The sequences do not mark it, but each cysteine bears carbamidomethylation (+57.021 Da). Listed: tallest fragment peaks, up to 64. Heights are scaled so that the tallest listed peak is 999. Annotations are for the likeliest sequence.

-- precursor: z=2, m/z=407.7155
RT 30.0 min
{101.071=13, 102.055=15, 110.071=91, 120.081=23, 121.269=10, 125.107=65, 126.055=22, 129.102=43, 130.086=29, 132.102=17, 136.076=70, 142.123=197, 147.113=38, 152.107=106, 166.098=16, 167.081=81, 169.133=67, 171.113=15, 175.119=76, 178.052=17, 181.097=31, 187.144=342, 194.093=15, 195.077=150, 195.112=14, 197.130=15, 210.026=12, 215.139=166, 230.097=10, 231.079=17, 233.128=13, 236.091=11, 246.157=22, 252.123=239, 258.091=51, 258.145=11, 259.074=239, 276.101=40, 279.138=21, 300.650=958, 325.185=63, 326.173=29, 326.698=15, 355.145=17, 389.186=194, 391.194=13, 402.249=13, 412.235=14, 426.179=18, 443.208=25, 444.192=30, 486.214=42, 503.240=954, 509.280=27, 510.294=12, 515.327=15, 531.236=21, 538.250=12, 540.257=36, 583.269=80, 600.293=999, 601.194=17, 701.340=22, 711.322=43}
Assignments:
175.119: y1
187.144: a2
195.112: PP internal
197.130: b2-H2O
215.139: b2
230.097: PC-CO internal
246.157: y2
252.123: y4²⁺
258.091: PC internal
300.650: y5²⁺
355.145: PPC internal
426.179: PPCA internal
486.214: y4-NH3
503.240: y4
583.269: y5-NH3
600.293: y5
701.340: y6
Top hit: LTPPCAR, probability 98%
Calculated monoisotopic mass: 813.4167 Da
Bonds covered: 5 of 6
Neutral mass: 813.416 Da
Order not shown by the fragments: P4-C5

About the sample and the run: Digestion: trypsin. MS2 spectra: HCD, acquired on Q Exactive.